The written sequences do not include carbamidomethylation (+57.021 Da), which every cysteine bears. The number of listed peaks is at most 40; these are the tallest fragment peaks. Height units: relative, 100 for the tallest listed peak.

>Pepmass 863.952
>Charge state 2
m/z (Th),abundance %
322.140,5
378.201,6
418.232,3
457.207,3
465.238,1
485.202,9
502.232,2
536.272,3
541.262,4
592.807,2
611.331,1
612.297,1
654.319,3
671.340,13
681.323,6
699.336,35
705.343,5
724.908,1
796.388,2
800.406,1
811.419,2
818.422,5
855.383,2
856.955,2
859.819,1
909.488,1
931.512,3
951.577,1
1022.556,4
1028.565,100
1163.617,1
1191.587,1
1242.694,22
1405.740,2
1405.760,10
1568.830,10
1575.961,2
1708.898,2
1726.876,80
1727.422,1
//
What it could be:
1) SAYYK(+86.04)PLLSAEEAAK: 90%
PTMs: hydroxyisobutyrylation on K5
Theoretical neutral mass: 1725.8825 Da
Intensity explained: 68%
Bond coverage: 8 of 14
Organism: Mus musculus
Stretches of unproven order: S1-A2, S9-E11, E12-K15
Interpreted peaks: 322.14: b3, 378.20: internal-YK(+86.04), 418.23: y4, 457.21: a4, 485.20: b4, 671.34: a5, 681.32: b5-18, 699.34: b5, 705.34: y7, 796.39: b6, 811.42: y14-18^2, 818.42: y8, 931.51: y9, 1022.56: b8, 1028.57: y10, 1242.69: y11, 1405.76: y12, 1568.83: y13

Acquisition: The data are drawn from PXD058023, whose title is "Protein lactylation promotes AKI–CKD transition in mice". The sample was obtained from Mus musculus. Conditions of this sample: material: kidney. The sample was digested using trypsin. What were the spectra measured on? timsTOF Pro. Fragment peaks have been charge-reduced to 1+ wherever their charge could be determined.